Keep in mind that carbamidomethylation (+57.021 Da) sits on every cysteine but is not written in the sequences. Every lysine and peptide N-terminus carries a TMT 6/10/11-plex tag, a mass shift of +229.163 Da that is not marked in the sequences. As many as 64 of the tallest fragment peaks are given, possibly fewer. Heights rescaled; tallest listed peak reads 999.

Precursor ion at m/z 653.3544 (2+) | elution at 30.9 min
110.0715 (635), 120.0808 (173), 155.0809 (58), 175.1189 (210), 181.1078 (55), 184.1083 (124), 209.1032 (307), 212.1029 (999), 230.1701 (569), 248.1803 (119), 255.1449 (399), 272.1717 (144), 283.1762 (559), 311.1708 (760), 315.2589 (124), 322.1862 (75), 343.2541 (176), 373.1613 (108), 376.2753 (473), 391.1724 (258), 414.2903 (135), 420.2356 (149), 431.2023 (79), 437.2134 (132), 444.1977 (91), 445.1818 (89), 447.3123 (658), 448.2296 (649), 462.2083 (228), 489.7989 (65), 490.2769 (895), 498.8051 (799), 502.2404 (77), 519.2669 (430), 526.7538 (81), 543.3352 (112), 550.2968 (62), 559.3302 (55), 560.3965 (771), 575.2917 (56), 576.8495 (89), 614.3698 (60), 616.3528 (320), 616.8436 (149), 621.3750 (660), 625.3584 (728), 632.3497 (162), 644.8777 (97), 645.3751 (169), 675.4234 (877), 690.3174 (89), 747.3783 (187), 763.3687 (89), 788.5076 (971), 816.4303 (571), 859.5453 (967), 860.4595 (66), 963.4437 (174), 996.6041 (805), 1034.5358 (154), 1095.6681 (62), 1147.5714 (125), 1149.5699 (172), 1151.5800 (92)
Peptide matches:
1. LAEASDFAPR [high]
Modified residues: only the fixed ones | Theoretical neutral mass: 1304.6928 Da | Precursor mass error: +1.1 ppm | Intensity explained: 20% | Backbone bonds with an ion: 7 of 9 | From protein: J domain-containing protein (DQK91_14940, A0A6P1ZGH8) | Location: 320-329 | Protein's organism: Oceanidesulfovibrio marinus | Order not shown by the fragments: S5-D6, F7-A8
Annotated peaks:
- y1 +R, 175.1189
- y2 +P, 272.1717
- y4 +FA, 490.2769
- y7 +ASD, 763.3687
- y9 +AE, 963.4437
- b1 +L, 343.2541
- b2 +A, 414.2903
- b3 +E, 543.3352
- b4 +A, 614.3698
- b6 +SD, 816.4303
- b8 +FA, 1034.5358
- y2-NH3, 255.1449
- a1, 315.2589
- immonium F, 120.0808
- whole tag, 230.1701

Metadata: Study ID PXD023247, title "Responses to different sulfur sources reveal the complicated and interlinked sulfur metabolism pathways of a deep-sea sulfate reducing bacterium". This one is from Oceanidesulfovibrio marinus. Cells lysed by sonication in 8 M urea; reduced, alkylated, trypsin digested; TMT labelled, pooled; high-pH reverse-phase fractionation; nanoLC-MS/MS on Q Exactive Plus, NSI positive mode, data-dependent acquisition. Conditions of this sample: run type: fraction series; strain: CS1; material: cells. The peptides result from digestion with trypsin. Spectra were recorded on Q Exactive Plus using HCD fragmentation.